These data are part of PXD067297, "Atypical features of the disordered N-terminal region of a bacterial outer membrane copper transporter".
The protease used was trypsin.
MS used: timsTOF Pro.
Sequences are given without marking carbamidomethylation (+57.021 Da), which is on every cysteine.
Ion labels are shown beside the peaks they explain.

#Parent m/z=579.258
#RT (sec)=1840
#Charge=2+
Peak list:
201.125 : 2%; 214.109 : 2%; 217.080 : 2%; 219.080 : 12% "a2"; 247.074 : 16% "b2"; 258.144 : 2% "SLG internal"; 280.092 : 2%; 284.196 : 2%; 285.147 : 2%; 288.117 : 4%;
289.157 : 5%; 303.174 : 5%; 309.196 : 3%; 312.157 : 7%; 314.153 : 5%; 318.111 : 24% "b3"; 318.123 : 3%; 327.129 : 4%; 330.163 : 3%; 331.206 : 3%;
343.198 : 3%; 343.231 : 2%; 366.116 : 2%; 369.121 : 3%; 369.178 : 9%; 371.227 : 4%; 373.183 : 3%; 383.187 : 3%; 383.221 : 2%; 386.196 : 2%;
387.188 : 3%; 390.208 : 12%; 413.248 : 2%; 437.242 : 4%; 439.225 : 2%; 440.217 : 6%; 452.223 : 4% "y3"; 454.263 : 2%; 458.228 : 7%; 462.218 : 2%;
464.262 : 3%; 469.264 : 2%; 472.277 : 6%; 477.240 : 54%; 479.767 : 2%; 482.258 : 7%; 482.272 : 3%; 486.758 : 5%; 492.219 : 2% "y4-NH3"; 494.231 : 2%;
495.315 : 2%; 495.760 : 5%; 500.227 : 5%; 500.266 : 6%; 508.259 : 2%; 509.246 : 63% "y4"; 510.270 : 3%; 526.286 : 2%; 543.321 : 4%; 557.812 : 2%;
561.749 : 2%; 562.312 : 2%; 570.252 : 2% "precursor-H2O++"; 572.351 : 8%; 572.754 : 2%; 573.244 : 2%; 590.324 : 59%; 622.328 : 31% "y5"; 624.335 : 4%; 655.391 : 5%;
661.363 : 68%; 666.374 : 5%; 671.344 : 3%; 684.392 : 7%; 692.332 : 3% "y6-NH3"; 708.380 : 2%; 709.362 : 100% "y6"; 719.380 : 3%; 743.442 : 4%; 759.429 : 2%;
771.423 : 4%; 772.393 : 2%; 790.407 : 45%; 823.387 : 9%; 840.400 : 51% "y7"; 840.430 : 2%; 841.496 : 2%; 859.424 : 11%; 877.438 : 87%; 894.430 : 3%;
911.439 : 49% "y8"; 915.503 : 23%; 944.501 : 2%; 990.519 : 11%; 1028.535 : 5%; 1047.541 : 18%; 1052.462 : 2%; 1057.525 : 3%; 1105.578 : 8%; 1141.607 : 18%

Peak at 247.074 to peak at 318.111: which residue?
The match is alanine (A): gap 71.037, residue mass 71.037.

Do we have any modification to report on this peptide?
No reportable modification.

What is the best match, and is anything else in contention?
DMAMSLGYNR
How sure: 99%

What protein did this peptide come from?
Bacterial ceramide synthase (bcerS, A0A0H3C8X0), residues 340 to 349.

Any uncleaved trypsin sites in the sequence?
No site was missed.

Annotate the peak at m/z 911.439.
m/z 911.439 is assigned as y8, that is, the last 8 residues (AMSLGYNR), charge 1+.